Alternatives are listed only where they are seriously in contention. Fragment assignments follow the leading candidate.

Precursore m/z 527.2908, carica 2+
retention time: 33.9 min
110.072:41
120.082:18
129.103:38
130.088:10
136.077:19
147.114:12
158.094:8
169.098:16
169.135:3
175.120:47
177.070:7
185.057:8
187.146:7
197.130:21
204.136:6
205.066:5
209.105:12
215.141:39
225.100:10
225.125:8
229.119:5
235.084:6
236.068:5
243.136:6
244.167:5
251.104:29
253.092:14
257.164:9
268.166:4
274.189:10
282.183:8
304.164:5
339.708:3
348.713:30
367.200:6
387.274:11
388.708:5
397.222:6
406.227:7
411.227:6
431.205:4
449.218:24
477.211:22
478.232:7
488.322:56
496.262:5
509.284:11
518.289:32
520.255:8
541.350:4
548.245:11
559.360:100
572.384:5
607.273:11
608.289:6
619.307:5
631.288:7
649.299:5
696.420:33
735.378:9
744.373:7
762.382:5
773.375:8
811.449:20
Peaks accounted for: y1+ +R = 175.120, y2+ +V = 274.189, y3+ +L = 387.274, y4+ +T = 488.322, y5+ +A = 559.360, y6+ +H = 696.420, y6++ = 348.713, y7+ +D = 811.449, y7++ = 406.227, b2+ +EL = 243.136, y1-NH3+ = 158.094, y2-NH3+ = 257.164, y5-H2O+ = 541.350, y6-H2O++ = 339.708, y7-H2O++ = 397.222, b2-H2O+ = 225.125, b4-H2O+ = 477.211, b5-H2O+ = 548.245, b6-H2O+ = 649.299, b7-H2O+ = 762.382, a2+ = 215.141, prec-H2O++ = 518.289, int. HA = 209.105, int. LD = 229.119, immonium H = 110.072
Sequence: ELDHATLVR [almost certain]
PTMs: none; Backbone bonds with an ion: 7 of 8; From protein: Transducin beta-like protein 2 (TBL2, Q9Y4P3); Position in protein: 135-143; Observed mass: 1052.567 Da

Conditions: Sample from Homo sapiens. Tandem mass spectra were obtained by HCD.